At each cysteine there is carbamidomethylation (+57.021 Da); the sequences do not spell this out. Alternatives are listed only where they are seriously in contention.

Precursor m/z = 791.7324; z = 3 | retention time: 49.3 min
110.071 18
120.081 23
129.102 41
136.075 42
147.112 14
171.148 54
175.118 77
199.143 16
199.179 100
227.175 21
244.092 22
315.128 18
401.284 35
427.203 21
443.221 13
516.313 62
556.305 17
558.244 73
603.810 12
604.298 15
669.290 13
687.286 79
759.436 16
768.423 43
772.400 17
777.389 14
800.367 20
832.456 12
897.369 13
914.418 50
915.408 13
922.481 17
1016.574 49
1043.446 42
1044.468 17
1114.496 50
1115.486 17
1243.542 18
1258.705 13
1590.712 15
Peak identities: 110.071 -> imm(H), 136.075 -> imm(Y), 175.118 -> y1+, 244.092 -> internal EN, 315.128 -> internal AEN, 427.203 -> y3+, 558.244 -> y4+, 687.286 -> y5+, 800.367 -> y6+, 914.418 -> y7+, 1043.446 -> y8+, 1114.496 -> y9+, 1243.542 -> y10+, 1590.712 -> y13+
Suggested sequence: [Acetyl]-ELKEKIAYLEAENLEMHDR (prob. 0.90)
Modified residues: acetylation on the N-terminus | Formula: C103H165N27O35S | Error: +3.0 ppm | Bonds covered: 10 of 18 | Neutral mass: 2372.175 Da | Residues whose order the peaks leave open: E1-I6, A7-L9, H17-D18

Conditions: The sample material stems from Homo sapiens. Peptide fragmentation: HCD.